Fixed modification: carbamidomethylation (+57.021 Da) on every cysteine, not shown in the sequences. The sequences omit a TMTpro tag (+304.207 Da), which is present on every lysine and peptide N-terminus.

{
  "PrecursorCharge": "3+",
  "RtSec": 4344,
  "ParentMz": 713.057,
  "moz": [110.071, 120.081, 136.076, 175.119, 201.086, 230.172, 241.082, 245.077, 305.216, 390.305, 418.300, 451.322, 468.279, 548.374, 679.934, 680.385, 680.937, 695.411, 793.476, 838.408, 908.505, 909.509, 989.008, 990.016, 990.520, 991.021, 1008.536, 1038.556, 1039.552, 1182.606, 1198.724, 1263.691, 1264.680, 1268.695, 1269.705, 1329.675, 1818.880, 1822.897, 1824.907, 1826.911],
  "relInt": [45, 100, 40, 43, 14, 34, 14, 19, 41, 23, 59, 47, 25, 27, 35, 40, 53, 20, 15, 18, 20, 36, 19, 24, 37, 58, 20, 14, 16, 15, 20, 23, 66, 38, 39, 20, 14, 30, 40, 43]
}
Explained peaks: y1 +K at 451.322, y2 +P at 548.374, y8 at 1182.606, y9 +F at 1329.675, b1 +Y at 468.279, b3 +LN at 695.411, immonium F at 120.081, immonium Y at 136.076, cleaved tag at 305.216
Top candidate: YLNIFGESQPNPK + a sodium ion in place of a proton (+21.982 Da) (site open), more likely than not, 65%
Observed mass: 2136.149 Da

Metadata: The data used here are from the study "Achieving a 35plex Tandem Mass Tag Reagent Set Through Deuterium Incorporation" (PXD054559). The sample was taken from Homo sapiens. Conditions of this sample: material: cells. Enzyme: trypsin. Ions fragmented via HCD.